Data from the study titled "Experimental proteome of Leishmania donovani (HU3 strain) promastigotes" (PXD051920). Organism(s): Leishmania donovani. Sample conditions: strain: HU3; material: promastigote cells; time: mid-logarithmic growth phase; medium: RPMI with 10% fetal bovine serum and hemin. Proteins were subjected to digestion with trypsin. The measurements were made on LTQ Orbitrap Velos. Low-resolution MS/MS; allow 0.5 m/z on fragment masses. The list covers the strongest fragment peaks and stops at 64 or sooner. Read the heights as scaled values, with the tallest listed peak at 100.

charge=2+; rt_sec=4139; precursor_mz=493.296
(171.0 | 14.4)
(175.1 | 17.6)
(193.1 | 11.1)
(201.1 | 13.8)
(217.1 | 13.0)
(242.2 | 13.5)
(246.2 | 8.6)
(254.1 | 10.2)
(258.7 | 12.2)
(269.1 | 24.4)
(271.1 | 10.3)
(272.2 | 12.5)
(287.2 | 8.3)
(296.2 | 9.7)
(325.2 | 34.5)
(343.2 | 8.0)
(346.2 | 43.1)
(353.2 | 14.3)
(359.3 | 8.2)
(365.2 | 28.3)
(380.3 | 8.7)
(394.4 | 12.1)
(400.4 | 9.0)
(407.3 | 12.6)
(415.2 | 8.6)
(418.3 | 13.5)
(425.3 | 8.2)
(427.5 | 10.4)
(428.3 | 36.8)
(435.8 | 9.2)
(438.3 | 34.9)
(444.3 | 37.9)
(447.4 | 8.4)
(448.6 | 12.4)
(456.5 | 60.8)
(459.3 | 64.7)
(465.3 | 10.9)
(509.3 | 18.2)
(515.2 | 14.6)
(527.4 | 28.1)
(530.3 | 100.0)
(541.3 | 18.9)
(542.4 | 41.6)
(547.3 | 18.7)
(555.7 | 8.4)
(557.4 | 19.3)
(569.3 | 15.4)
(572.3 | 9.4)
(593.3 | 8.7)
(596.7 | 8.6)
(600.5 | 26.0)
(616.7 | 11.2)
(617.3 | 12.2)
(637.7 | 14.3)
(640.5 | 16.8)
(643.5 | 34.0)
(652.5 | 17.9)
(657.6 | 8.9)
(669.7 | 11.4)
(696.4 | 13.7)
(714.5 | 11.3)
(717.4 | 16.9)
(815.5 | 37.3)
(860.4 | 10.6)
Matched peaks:
175.1: y1 +R
346.2: y3 +NG
459.3: y4 +L
530.3: y5 +A
643.5: y6 +I
714.5: y7 +A
815.5: y8 +T
171.0: b2 +AV
272.2: b3 +T
343.2: b4 +A
456.5: b5 +I
527.4: b6 +A
640.5: b7 +L
254.1: b3-H2O
325.2: b4-H2O
438.3: b5-H2O
509.3: b6-H2O
Likeliest peptide: AVTAIALNGR 99%
Formula: C42H76N14O13; Share of listed intensity explained: 45%; Cleavages seen: 7 of 9